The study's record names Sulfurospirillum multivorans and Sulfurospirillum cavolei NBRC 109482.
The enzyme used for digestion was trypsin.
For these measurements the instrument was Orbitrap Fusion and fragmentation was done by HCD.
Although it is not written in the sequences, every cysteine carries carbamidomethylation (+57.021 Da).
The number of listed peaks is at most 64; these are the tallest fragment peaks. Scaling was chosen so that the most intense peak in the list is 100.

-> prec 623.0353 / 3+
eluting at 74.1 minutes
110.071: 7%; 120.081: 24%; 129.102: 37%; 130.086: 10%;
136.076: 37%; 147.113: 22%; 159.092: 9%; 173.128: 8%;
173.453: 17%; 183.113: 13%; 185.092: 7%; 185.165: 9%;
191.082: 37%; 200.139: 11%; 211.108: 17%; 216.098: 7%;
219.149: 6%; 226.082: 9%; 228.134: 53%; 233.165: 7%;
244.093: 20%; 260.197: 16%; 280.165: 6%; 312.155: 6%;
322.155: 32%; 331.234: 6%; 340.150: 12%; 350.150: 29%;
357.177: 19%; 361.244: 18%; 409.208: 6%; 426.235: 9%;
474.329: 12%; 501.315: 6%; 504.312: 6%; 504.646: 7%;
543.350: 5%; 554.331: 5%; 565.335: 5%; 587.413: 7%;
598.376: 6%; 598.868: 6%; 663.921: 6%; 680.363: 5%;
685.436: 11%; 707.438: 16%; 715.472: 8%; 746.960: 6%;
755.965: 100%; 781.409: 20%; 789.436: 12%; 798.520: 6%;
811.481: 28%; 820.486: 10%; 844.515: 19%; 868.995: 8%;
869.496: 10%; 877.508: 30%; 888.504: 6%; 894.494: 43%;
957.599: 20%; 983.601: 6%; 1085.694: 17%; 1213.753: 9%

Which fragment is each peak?
147.113 -> y1 +K | 260.197 -> y2 +L | 361.244 -> y3 +T | 474.329 -> y4 +L | 587.413 -> y5 +I | 715.472 -> y6 +Q | 844.515 -> y7 +E | 957.599 -> y8 +I | 1085.694 -> y9 +K | 543.350 -> y9(2+) | 1213.753 -> y10 +Q | 663.921 -> y11(2+) +I | 707.438 -> y12(2+) +S | 755.965 -> y13(2+) +P | 504.312 -> y13(3+) | 820.486 -> y14(2+) +E | 877.508 -> y15(2+) +N | 228.134 -> b2 +IN | 357.177 -> b3 +E | 129.102 -> y1-18 | 130.086 -> y1-17 | 598.376 -> y10-18(2+) | 598.868 -> y10-17(2+) | 746.960 -> y13-18(2+) | 811.481 -> y14-18(2+) | 868.995 -> y15-17(2+) | 211.108 -> b2-17 | 340.150 -> b3-17 | 200.139 -> a2 | 185.092 -> internal-PS | 216.098 -> internal-NE-28 | 226.082 -> internal-NE-18 | 244.093 -> internal-NE | 426.235 -> internal-PSIQ | 554.331 -> internal-PSIQK | 504.646 -> y13(3+)+i | 869.496 -> y15-17(2+)+i

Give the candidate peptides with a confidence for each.
INEPSIQKIEQILTLK
How sure: 0.99